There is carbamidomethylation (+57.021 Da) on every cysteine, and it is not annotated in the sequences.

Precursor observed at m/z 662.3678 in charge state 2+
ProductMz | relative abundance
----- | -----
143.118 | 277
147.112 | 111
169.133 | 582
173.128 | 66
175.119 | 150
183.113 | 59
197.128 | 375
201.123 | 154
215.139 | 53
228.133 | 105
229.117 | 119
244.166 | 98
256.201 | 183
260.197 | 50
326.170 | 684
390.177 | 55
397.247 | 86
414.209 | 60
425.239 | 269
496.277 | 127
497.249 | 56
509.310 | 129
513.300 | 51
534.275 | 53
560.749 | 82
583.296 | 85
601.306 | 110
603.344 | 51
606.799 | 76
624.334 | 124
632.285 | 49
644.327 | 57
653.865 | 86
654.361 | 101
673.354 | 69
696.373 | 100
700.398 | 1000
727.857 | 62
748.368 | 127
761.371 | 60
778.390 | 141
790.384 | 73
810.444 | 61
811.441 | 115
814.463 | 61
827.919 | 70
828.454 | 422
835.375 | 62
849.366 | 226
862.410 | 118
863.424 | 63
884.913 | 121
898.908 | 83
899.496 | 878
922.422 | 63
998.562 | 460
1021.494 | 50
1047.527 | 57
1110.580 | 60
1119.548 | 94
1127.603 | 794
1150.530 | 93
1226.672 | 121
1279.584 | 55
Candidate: PVEVAQPSEVLR
Estimated probability: 99%
Not ruled out: none in contention
PTMs: none
Formula: C58H98N16O19
Theoretical neutral mass: 1322.7194 Da
Bonds covered: 8 of 11
Order not fixed by the main ion series: S8-L11
Assigned peaks:
- a2, 169.133
- y1, 175.119
- b2, 197.128
- internal-VE-CO, 201.123
- internal-VE, 229.117
- b3, 326.170
- b4, 425.239
- b5, 496.277
- y5, 603.344
- b6, 624.334
- y6, 700.398
- y7-H2O, 810.444
- y7, 828.454
- y8, 899.496
- y9, 998.562
- y10-NH3, 1110.580
- y10, 1127.603
- y11, 1226.672

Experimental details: The origin of the sample is Homo sapiens. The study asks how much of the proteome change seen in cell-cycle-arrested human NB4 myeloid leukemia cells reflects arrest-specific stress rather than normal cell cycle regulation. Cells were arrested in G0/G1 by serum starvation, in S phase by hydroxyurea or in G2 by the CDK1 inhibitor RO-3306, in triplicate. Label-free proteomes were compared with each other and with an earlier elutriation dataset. Recorded for this sample: strain: NB4; material: cells; medium: RPMI-1640; method: label-free nanoLC-MS/MS, Q Exactive, Top10 HCD. These are HCD spectra.